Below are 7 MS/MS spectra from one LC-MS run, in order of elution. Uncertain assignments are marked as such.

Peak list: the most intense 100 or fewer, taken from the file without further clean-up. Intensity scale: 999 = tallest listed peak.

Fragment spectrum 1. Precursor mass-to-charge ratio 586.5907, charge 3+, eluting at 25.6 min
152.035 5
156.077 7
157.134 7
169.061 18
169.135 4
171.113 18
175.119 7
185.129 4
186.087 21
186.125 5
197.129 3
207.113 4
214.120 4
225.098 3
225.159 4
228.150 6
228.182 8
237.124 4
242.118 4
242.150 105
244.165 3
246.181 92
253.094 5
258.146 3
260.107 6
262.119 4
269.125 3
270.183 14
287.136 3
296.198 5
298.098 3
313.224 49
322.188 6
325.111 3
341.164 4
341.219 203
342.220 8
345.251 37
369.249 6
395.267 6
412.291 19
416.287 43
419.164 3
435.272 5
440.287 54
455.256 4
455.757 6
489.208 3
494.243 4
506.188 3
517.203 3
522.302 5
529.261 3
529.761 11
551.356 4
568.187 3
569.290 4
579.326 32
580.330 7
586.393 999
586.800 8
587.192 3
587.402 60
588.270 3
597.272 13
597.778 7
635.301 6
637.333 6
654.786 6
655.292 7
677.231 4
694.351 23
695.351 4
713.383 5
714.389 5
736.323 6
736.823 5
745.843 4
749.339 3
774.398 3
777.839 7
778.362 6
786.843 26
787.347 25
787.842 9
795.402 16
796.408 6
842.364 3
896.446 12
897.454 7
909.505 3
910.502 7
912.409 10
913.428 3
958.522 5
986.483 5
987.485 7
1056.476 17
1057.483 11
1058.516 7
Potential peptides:
- GQTYDHC[Carbamidomethyl]TTDGSLFR (75%)
Ions assigned:
169.061: b2-NH3
175.119: y1
186.087: b2
258.146: internal GSL
269.125: b3-H2O
287.136: b3
322.188: y2
435.272: y3
517.203: internal TYDH
522.302: y4
579.326: y5
580.330: y5 M+1
588.270: y10-H2O 2+
597.272: y10 2+
597.778: y10 2+ M+1
654.786: y11 2+
655.292: y11 2+ M+1
694.351: y6
695.351: y6 M+1
736.323: y12 2+
736.823: y12 2+ M+1
777.839: y13-H2O 2+
786.843: y13 2+
787.347: y13 2+ M+1
787.842: y13 2+ M+2
795.402: y7
796.408: y7 M+1
842.364: y14-NH3 2+
896.446: y8
897.454: y8 M+1
1056.476: y9
1057.483: y9 M+1

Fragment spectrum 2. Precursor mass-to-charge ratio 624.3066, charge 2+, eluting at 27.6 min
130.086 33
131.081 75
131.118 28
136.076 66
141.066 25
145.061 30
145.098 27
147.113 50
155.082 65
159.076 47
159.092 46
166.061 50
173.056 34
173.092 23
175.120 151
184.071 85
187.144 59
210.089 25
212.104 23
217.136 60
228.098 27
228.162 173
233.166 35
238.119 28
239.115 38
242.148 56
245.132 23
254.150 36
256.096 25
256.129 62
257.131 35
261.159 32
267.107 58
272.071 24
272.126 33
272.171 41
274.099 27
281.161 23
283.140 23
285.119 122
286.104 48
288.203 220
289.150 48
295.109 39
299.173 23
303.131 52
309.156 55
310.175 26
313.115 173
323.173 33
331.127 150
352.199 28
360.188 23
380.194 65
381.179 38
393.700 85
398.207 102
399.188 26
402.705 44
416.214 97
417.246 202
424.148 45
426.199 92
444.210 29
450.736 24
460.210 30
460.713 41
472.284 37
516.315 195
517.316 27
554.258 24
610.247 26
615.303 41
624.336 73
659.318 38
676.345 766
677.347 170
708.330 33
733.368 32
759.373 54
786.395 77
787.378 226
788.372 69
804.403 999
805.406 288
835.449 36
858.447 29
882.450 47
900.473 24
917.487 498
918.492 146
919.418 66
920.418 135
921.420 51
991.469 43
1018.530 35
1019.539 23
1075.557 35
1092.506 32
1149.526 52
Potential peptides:
- [Formyl]-GSGTLQC[Carbamidomethyl]VELR (85%)
Mods: formylation on the N-terminus and carbamidomethylation on C7; Mass error: +0.8 ppm; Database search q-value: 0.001; Order not shown by the fragments: G1-S2
Ions assigned:
131.081: internal GT-CO
141.066: internal GT-H2O
145.061: a2
159.076: internal GT
173.056: b2
175.120: y1
242.148: internal LQ
288.203: y2
303.131: a4
313.115: b4-H2O
331.127: b4
393.700: y6-H2O 2+
402.705: y6 2+
416.214: a5
417.246: y3
426.199: b5-H2O
444.210: b5
450.736: y7-NH3 2+
516.315: y4
517.316: y4 M+1
554.258: b6-H2O
615.303: parent-H2O 2+
659.318: y5-NH3
676.345: y5
677.347: y5 M+1
786.395: y6-H2O
787.378: y6-NH3
804.403: y6
805.406: y6 M+1
917.487: y7
918.492: y7 M+1
1018.530: y8
1019.539: y8 M+1
1075.557: y9

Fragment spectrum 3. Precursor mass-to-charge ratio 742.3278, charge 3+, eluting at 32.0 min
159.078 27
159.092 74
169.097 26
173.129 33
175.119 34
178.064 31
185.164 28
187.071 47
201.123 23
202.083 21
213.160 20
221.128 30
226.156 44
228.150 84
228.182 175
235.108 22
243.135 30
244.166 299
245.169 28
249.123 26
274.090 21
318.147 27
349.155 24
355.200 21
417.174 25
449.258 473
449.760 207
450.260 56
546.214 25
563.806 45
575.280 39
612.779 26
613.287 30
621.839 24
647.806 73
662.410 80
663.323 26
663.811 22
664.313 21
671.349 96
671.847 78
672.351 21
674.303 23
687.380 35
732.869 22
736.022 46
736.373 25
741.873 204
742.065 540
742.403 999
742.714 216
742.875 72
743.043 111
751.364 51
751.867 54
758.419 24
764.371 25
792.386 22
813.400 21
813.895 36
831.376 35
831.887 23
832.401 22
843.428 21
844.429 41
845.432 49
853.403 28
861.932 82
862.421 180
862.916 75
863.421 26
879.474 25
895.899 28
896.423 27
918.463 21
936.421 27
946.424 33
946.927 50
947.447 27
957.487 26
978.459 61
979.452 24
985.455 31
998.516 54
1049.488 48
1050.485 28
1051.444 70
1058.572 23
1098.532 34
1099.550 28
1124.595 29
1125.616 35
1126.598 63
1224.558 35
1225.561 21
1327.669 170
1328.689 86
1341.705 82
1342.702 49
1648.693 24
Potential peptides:
- ADFTEC[Carbamidomethyl]C[Carbamidomethyl]PADDK[Carbamidomethyl]AGC[Carbamidomethyl]LIPK (70%)
Ions assigned:
159.078: a2
187.071: b2
226.156: y2-H2O
244.166: y2
245.169: y2 M+1
417.174: b4-H2O
546.214: b5-H2O
671.349: y12 2+
671.847: y12 2+ M+1
672.351: y12 2+ M+2
687.380: y6
751.364: y13 2+
751.867: y13 2+ M+1
758.419: y7
831.376: y14 2+
895.899: y15 2+
946.424: y16 2+
946.927: y16 2+ M+1
1058.572: y9
1341.705: y12
1342.702: y12 M+1

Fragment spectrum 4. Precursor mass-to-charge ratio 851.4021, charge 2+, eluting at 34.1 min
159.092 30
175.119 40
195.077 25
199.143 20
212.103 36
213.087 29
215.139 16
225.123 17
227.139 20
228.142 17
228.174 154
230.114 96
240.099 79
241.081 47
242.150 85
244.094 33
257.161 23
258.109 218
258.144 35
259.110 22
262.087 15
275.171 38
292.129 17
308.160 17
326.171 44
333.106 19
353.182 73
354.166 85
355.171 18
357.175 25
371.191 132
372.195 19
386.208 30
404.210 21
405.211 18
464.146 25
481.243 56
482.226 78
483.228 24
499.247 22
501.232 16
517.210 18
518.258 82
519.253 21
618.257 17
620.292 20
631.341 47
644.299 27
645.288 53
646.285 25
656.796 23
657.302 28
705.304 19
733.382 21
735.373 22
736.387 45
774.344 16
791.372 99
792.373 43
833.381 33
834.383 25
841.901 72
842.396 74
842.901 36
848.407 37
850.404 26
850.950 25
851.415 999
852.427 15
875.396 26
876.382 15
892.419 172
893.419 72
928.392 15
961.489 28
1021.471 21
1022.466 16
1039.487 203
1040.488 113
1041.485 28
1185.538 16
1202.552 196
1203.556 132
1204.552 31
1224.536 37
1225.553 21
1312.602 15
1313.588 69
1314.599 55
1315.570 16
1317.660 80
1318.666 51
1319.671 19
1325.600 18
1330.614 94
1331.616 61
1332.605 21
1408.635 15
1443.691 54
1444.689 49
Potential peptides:
- QEIQYFTC[Carbamidomethyl]LNEQK picked at isotope +1 (99%)
Mods: carbamidomethylation on C8; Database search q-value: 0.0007; Order not shown by the fragments: Q1-E2, Q12-K13
Ions assigned:
230.114: a2
240.099: b2-H2O
241.081: b2-NH3
242.150: internal IQ
244.094: internal NE
257.161: y2-H2O
258.109: b2
258.144: y2-NH3
259.110: b2 M+1
262.087: internal TC[Carbamidomethyl]
275.171: y2
292.129: internal QY
353.182: b3-H2O
354.166: b3-NH3
355.171: b3-NH3 M+1
357.175: internal LNE
371.191: b3
372.195: b3 M+1
386.208: y3-H2O
404.210: y3
405.211: internal IQY
481.243: b4-H2O
482.226: b4-NH3
483.228: b4-NH3 M+1
499.247: b4
501.232: y4-NH3
517.210: internal C[Carbamidomethyl]LNE
518.258: y4
631.341: y5
644.299: b5-H2O
645.288: b5-NH3
656.796: y10-H2O 2+
657.302: y10-NH3 2+
774.344: y6-NH3
791.372: y6
792.373: y6 M+1
841.901: parent-H2O 2+
842.396: parent-H2O 2+ M+1
842.901: parent-H2O 2+ M+2
875.396: y7-NH3
892.419: y7
893.419: y7 M+1
1021.471: y8-H2O
1022.466: y8-H2O M+1
1039.487: y8
1040.488: y8 M+1
1041.485: y8 M+2
1202.552: y9
1203.556: y9 M+1
1204.552: y9 M+2
1312.602: y10-H2O
1313.588: y10-NH3
1314.599: y10-NH3 M+1
1330.614: y10
1331.616: y10 M+1
1408.635: b11-H2O
1443.691: y11
1444.689: y11 M+1

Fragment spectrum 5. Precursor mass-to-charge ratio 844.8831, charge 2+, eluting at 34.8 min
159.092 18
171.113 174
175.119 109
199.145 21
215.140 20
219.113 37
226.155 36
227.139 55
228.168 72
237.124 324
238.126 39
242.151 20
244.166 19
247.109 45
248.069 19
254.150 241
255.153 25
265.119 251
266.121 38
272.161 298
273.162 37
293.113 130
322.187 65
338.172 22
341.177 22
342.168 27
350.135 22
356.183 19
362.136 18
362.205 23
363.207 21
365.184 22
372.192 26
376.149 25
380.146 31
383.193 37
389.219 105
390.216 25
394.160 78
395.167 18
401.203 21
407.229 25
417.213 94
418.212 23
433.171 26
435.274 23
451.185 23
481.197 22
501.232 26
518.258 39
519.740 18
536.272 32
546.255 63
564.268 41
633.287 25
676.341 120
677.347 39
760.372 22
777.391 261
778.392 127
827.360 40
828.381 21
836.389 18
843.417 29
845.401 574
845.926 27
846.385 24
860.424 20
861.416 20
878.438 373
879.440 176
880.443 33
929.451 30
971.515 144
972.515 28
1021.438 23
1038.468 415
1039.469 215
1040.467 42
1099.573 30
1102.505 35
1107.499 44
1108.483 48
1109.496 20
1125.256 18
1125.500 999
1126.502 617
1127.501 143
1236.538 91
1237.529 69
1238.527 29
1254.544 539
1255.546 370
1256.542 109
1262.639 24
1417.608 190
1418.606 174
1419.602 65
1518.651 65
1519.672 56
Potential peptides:
- GLTYESC[Carbamidomethyl]TTD[Dehydrated]GSLFR (55%)
- GLTYESC[Carbamidomethyl]TTDGS[Dehydrated]LFR (30%)
Ions assigned, assuming the first:
171.113: b2
175.119: y1
215.140: internal LT
237.124: internal TY-CO
238.126: internal TY-CO M+1
244.166: a3
247.109: internal TY-H2O
248.069: internal SC[Carbamidomethyl]
254.150: b3-H2O
255.153: b3-H2O M+1
265.119: internal TY
266.121: internal TY M+1
272.161: b3
273.162: b3 M+1
293.113: internal YE
322.187: y2
362.136: internal YES-H2O
376.149: internal TYE-H2O
380.146: internal YES
394.160: internal TYE
395.167: internal TYE M+1
417.213: b4-H2O
418.212: b4-H2O M+1
435.274: y3
481.197: internal TYES
519.740: y9 2+
536.272: a5
546.255: b5-H2O
564.268: b5
633.287: b6-H2O
676.341: y6
677.347: y6 M+1
777.391: y7
778.392: y7 M+1
860.424: y8-H2O
861.416: y8-NH3
878.438: y8
879.440: y8 M+1
880.443: y8 M+2
1021.438: y9-NH3
1038.468: y9
1039.469: y9 M+1
1040.467: y9 M+2
1107.499: y10-H2O
1108.483: y10-NH3
1109.496: y10-NH3 M+1
1125.500: y10
1126.502: y10 M+1
1127.501: y10 M+2
1236.538: y11-H2O
1254.544: y11
1255.546: y11 M+1
1256.542: y11 M+2
1417.608: y12
1418.606: y12 M+1
1419.602: y12 M+2
1518.651: y13

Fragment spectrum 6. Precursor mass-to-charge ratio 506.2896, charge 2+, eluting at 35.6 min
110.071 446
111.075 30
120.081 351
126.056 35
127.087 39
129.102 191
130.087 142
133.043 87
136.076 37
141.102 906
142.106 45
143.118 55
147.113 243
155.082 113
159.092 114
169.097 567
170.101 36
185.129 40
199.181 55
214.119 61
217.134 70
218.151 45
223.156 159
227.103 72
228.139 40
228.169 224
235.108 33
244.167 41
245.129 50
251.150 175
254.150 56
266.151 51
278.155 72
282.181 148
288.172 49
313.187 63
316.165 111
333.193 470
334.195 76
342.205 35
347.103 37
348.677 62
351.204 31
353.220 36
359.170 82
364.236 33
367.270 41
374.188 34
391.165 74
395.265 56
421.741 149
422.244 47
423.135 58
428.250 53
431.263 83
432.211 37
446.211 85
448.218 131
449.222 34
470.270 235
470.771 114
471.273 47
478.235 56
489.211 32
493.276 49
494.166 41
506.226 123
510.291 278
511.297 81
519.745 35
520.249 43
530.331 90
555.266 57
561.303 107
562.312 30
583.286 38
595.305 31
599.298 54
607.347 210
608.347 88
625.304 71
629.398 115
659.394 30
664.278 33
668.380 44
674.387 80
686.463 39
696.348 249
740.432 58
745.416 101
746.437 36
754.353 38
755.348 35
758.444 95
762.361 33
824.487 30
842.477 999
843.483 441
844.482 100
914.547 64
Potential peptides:
- APPAILDWK picked at isotope +1 (99%)
Mods: none; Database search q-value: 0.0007; Order not shown by the fragments: none
Ions assigned:
129.102: y1-H2O
130.087: y1-NH3
141.102: a2
142.106: a2 M+1
147.113: y1
159.092: immonium W
169.097: b2
170.101: b2 M+1
185.129: internal AI
266.151: b3
282.181: internal PAI
316.165: y2-NH3
333.193: y2
334.195: y2 M+1
342.205: internal ILD
395.265: internal PAIL
421.741: y7 2+
422.244: y7 2+ M+1
448.218: y3
449.222: y3 M+1
470.270: y8 2+
470.771: y8 2+ M+1
471.273: y8 2+ M+2
510.291: internal PAILD
511.297: internal PAILD M+1
561.303: y4
607.347: internal PPAILD
608.347: internal PPAILD M+1
674.387: y5
745.416: y6
842.477: y7
843.483: y7 M+1
844.482: y7 M+2

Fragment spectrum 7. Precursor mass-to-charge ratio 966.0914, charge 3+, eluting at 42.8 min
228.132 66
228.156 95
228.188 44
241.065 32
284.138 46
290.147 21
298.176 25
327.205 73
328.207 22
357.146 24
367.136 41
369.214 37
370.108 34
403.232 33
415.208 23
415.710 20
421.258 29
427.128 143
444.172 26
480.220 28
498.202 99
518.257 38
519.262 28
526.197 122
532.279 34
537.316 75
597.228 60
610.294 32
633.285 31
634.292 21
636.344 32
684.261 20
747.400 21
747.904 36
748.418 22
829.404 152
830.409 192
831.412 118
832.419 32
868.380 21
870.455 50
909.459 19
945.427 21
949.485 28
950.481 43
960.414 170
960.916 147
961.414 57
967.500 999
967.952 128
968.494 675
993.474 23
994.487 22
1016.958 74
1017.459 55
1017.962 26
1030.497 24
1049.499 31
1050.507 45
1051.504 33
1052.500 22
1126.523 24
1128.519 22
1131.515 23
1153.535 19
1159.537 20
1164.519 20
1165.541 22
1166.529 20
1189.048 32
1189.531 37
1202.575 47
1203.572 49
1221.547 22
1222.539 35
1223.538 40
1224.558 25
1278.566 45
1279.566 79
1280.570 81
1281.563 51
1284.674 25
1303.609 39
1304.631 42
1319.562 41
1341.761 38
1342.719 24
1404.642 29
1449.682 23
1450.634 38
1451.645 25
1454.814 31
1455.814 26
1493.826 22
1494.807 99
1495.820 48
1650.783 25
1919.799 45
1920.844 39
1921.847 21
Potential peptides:
- SPIAYVNYGC[Carbamidomethyl]YC[Carbamidomethyl]GLGGN[Deamidated]GYPVDDIDR (90%)
Mods: carbamidomethylation on C10, carbamidomethylation on C12 and deamidation on N17; Mass error: +1.5 ppm; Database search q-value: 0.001; Order not shown by the fragments: S1-I3, V6-L14, G18-Y19, P20-V21, D25-R26
Ions assigned:
290.147: y2
298.176: b3
369.214: b4
403.232: y3
415.208: y7 2+
415.710: y7 2+ M+1
518.257: y4
519.262: y4 M+1
532.279: b5
633.285: y5
634.292: y5 M+1
829.404: y7
960.414: parent-NH3 3+
1049.499: y9
1164.519: y10
1221.547: y11
1278.566: y12

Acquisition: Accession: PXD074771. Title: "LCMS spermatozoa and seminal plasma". Sample: Equus caballus. Sample conditions: material: seminal plasma. Proteolytic enzyme: trypsin. The fragmentation method was HCD, and the measurements were made on Q Exactive HF.